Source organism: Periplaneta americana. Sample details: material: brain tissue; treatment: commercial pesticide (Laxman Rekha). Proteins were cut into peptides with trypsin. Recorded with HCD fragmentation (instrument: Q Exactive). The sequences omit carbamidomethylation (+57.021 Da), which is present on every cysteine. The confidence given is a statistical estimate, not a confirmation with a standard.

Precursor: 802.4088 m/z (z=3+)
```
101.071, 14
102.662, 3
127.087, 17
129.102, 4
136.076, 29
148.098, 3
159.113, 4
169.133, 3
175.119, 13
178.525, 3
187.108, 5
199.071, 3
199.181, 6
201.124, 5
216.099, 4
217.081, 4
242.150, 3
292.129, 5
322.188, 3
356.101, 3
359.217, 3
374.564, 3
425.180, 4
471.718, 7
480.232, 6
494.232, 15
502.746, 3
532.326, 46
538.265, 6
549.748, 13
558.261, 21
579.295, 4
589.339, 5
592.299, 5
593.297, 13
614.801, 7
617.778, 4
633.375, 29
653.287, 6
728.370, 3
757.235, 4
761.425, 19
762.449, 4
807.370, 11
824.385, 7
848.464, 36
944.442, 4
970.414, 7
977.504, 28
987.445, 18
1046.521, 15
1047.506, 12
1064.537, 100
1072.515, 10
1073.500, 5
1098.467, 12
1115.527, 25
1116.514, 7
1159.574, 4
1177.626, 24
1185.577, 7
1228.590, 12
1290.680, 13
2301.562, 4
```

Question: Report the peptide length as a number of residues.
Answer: Its length is 20 residues.

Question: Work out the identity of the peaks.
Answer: [(175.119, "y1"), (322.188, "y2"), (532.326, "y4"), (633.375, "y5"), (761.425, "y6"), (848.464, "y7"), (977.504, "y8"), (1064.537, "y9"), (1177.626, "y10"), (425.180, "b4"), (538.265, "b5"), (653.287, "b6"), (824.385, "b7"), (987.445, "b8"), (494.232, "b8^2+"), (1115.527, "b9"), (558.261, "b9^2+"), (1228.590, "b10"), (614.801, "b10^2+"), (1046.521, "y9-H2O"), (1047.506, "y9-NH3"), (807.370, "b7-NH3"), (970.414, "b8-NH3"), (549.748, "b9-NH3^2+"), (199.071, "int. DT-H2O"), (201.124, "int. IS"), (216.099, "int. SQ"), (217.081, "int. DT"), (242.150, "int. QL"), (292.129, "int. YQ"), (101.071, "Q immonium"), (136.076, "Y immonium")]

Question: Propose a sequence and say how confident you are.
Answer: {"ADTHLDK[+43.0058]YQLISESQTPIFR": "very likely"}

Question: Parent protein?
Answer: Uncharacterized protein (ANN_07292, A0ABQ8TGG6), residues 58 to 77.

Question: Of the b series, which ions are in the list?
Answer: b4, b5, b6, b7, b8, b9 and b10.